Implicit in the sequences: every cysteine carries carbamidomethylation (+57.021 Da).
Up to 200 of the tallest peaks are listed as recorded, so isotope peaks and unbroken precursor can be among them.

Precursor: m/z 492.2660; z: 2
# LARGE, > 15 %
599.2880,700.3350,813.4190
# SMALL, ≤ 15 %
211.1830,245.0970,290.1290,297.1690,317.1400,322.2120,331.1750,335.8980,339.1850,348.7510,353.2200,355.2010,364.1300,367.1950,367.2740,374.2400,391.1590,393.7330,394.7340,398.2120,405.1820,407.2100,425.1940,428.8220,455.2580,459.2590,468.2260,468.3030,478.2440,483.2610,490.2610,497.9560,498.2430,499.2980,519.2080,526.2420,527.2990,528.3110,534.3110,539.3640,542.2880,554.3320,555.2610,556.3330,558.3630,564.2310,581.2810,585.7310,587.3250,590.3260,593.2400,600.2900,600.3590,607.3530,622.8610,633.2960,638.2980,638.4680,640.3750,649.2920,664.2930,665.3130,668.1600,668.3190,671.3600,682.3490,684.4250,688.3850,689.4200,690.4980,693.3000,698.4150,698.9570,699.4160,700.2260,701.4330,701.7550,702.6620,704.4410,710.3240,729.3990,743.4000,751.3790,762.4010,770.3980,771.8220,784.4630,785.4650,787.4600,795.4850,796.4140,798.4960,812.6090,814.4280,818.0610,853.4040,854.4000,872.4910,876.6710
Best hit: GLLTTMGYK
Estimated confidence: 0.98
Mods: none; Theoretical neutral mass: 982.5158 Da; Error: +1.7 ppm; Intensity explained: 60%; Backbone bonds with an ion: 5 of 8; Precursor neutral mass: 982.517 Da; Order taken from the database: G1-L2, G7-K9
Peak identities: y3 (367.20) | y7-H2O^2 (398.21) | y7^2 (407.21) | p-H2O^2 (483.26) | y4 (498.24) | y5-H2O (581.28) | y5 (599.29) | y5 iso1 (600.29) | y6 (700.34) | y7 (813.42) | y7 iso1 (814.43)

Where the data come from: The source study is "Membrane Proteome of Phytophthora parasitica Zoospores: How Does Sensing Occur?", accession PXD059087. The sample comes from Phytophthora nicotianae. Recorded for this sample: material: zoospore flagella membrane fraction; time: zoospore stage; medium: V8 liquid medium, then 2% water agar for 7 days, zoospores released in water; extract: membrane-enriched (Mem-PER), SDS-PAGE gel band in-gel tryptic digest. Proteins were digested with trypsin. Instrument: timsTOF Pro.